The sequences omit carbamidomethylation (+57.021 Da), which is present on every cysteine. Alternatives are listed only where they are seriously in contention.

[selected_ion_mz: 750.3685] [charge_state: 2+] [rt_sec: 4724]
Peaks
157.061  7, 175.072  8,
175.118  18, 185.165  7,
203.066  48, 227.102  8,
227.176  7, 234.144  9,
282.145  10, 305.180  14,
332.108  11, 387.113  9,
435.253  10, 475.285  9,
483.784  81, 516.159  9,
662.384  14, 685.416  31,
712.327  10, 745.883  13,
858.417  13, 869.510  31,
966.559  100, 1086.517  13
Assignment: SDSDEPPSPLAVASK
Match probability: 99%
Other candidates: nothing close
Mods: none | Molecular formula: C63H102N16O26 | Monoisotopic mass: 1498.7151 Da | Precursor mass error: +4.9 ppm | Explained intensity: 79% | Neutral mass: 1498.722 Da
Fragment annotation:
m/z 234.144: y2
m/z 305.180: y3
m/z 475.285: y5
m/z 685.416: y7
m/z 869.510: y9
m/z 435.253: y9 2+
m/z 966.559: y10
m/z 483.784: y10 2+
m/z 203.066: b2
m/z 387.113: b4-H2O
m/z 516.159: b5-H2O
m/z 175.072: a2
m/z 227.102: int EP
m/z 282.145: int PPS
m/z 332.108: int SDE

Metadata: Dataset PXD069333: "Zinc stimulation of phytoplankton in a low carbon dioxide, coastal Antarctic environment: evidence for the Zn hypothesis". Digest: trypsin. Data were collected on Orbitrap Fusion.